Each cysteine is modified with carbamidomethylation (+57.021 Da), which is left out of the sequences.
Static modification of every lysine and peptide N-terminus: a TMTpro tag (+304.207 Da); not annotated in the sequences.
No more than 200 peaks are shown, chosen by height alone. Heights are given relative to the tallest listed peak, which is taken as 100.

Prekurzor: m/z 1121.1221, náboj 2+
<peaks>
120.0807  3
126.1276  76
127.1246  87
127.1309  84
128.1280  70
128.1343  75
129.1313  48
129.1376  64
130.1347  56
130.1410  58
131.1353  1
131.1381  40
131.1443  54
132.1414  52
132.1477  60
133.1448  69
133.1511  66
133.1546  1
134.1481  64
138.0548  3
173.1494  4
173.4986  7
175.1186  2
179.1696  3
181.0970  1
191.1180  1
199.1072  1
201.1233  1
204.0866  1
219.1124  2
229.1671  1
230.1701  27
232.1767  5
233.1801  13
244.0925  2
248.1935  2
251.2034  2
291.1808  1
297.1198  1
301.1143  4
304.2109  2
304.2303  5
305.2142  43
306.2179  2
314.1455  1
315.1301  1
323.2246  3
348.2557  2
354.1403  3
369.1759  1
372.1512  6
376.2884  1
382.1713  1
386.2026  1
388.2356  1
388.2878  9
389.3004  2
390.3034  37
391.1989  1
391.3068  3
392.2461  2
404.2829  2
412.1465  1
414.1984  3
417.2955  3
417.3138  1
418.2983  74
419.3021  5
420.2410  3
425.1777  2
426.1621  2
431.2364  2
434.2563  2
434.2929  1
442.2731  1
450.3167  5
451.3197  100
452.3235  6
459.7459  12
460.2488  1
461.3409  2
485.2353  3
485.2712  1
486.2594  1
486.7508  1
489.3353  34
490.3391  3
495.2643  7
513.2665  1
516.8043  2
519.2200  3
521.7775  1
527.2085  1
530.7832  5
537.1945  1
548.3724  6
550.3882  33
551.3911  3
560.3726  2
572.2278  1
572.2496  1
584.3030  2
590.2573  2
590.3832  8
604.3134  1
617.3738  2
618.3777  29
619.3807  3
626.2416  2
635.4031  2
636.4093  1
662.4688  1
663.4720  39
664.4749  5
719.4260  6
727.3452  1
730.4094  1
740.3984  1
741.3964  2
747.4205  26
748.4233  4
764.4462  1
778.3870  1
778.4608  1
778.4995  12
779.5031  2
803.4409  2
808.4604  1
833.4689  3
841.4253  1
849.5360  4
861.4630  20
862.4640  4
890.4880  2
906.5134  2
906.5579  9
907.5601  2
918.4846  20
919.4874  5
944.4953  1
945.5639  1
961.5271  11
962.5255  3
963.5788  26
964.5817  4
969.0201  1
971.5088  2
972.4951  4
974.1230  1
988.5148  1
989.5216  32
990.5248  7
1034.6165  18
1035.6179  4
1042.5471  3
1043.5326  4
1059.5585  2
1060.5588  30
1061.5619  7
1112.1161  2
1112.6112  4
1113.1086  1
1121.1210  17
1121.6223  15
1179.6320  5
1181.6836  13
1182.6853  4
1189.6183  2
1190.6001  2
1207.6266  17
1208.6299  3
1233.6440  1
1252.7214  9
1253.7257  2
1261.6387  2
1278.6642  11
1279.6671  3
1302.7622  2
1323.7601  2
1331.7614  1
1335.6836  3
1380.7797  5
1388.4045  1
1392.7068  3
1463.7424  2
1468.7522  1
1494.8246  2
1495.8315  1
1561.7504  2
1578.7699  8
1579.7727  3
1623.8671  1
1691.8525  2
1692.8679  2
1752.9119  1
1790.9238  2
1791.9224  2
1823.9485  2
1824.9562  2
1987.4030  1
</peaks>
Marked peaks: y1 at 451.3197 | y2 at 550.3882 | y3 at 663.4720 | y4 at 778.4995 | y5 at 849.5360 | y6 at 906.5579 | y7 at 963.5788 | y8 at 1034.6165 | y9 at 1181.6836 | y10 at 1252.7214 | y11 at 1323.7601 | y12 at 1380.7797 | y13 at 1494.8246 | y14 at 1623.8671 | y15 at 1752.9119 | y16 at 1823.9485 | b1 at 418.2983 | b2 at 489.3353 | b3 at 618.3777 | b4 at 747.4205 | b5 at 861.4630 | b6 at 918.4846 | b7 at 989.5216 | b8 at 1060.5588 | b9 at 1207.6266 | b10 at 1278.6642 | b11 at 1335.6836 | b12 at 1392.7068 | b13 at 1463.7424 | b14 at 1578.7699 | b15 at 1691.8525 | b16 at 1790.9238 | y1-NH3 at 434.2929 | y7-H2O at 945.5639 | b7-H2O at 971.5088 | b7-NH3 at 972.4951 | b8-H2O at 1042.5471 | b8-NH3 at 1043.5326 | b9-H2O at 1189.6183 | b9-NH3 at 1190.6001 | b10-NH3 at 1261.6387 | b14-NH3 at 1561.7504 | a1 at 390.3034 | a2 at 461.3409 | a3 at 590.3832 | a4 at 719.4260 | a5 at 833.4689 | a6 at 890.4880 | a7 at 961.5271 | a9 at 1179.6320 | parent-H2O²⁺ at 1112.1161 | parent-NH3²⁺ at 1112.6112 | parent²⁺ at 1121.1210 | internal AF-CO at 191.1180 | internal AF at 219.1124 | internal EN at 244.0925 | internal ENG at 301.1143 | internal NGAA at 314.1455 | internal ENGA at 372.1512 | Imm-F at 120.0807 | whole tag at 305.2142 | reporter ion at 126.1276 | reporter ion at 127.1246 | reporter ion at 127.1309 | reporter ion at 128.1280 | reporter ion at 128.1343 | reporter ion at 129.1313 | reporter ion at 129.1376 | reporter ion at 130.1347 | reporter ion at 130.1410 | reporter ion at 131.1353 | reporter ion at 131.1381 | reporter ion at 131.1443 | reporter ion at 132.1414 | reporter ion at 132.1477 | reporter ion at 133.1448 | reporter ion at 133.1511 | reporter ion at 133.1546 | reporter ion at 134.1481 | whole tag isotope at 306.2179 | a1 isotope at 391.3068 | b1 isotope at 419.3021 | y1 isotope at 452.3235 | b2 isotope at 490.3391 | y2 isotope at 551.3911 | b3 isotope at 619.3807 | y3 isotope at 664.4749 | b4 isotope at 748.4233 | y4 isotope at 779.5031 | b5 isotope at 862.4640 | y6 isotope at 907.5601 | b6 isotope at 919.4874 | a7 isotope at 962.5255 | y7 isotope at 964.5817 | b7 isotope at 990.5248 | y8 isotope at 1035.6179 | b8 isotope at 1061.5619 | parent-NH3²⁺ isotope at 1113.1086 | parent²⁺ isotope at 1121.6223 | y9 isotope at 1182.6853 | b9 isotope at 1208.6299 | y10 isotope at 1253.7257 | b10 isotope at 1279.6671 | y13 isotope at 1495.8315 | b14 isotope at 1579.7727 | b15 isotope at 1692.8679 | b16 isotope at 1791.9224 | y16 isotope at 1824.9562
Best match: IAEENGAAFAGGADLVK [firm]
PTMs: only the fixed ones
Elemental formula: C87[13C]14H163N21[15N]4O31
Calculated mass: 2240.2298 Da
Precursor error: -0.1 ppm
Explained intensity: 89%
Backbone bonds with an ion: 16 of 16
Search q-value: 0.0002
Source protein: Large ribosomal subunit protein uL1m (Mrpl1, D3ZFE9)
Protein's organism: Rattus norvegicus

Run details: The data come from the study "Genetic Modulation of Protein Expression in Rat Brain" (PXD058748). The sample was obtained from Rattus norvegicus. The sample: material: whole brain. Enzyme: trypsin. Fragmentation by HCD; spectra measured on Orbitrap Fusion.